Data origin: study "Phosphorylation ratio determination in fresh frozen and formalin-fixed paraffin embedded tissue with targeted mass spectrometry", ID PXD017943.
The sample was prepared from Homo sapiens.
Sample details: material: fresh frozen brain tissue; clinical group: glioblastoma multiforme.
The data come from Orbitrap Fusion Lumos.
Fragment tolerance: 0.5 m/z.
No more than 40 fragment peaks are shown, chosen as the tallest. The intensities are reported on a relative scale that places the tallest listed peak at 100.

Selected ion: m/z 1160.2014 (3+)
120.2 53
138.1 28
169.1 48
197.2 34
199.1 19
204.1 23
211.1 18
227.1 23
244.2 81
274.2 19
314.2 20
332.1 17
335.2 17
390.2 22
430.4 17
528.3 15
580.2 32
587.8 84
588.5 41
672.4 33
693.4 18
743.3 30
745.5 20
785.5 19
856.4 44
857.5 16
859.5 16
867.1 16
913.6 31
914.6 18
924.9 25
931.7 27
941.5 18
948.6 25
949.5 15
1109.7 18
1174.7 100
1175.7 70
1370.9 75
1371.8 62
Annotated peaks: nothing assigned
Peptide matches: no confident match
Observed mass: 3477.582 Da